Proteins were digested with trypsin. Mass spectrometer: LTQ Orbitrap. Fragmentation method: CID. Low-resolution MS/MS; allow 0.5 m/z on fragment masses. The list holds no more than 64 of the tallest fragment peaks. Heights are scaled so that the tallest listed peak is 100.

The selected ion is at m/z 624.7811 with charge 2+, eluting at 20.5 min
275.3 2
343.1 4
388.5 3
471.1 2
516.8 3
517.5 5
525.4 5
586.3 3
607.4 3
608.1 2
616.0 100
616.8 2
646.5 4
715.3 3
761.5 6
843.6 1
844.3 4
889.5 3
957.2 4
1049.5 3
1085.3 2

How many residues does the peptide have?
The peptide has 10 residues.

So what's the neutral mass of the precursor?
1247.548 Da = 2 × (m/z − 1.00728).

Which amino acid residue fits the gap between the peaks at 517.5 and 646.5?
Observed 129.0, residue mass 129.0, matched to glutamate (E).

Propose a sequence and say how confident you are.
QAC(cam)QDEELQK
Posterior probability: 99%

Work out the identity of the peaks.
y2 (275.3), y3 (388.5), y4 (517.5), y5 (646.5), y6 (761.5), y7 (889.5), y8 (1049.5), y8^2 (525.4), b3-NH3 (343.1), b5-NH3 (586.3), b6-NH3 (715.3), b7-NH3 (844.3), parent-H2O^2 (616.0)

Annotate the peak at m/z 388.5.
Identity of m/z 388.5: y3 - the last 3 residues (LQK), charge 1+.

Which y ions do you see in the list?
y2, y3, y4, y5, y6, y7 and y8.

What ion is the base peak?
The peak at m/z 616.0 is parent-H2O^2: the whole peptide after loss of water.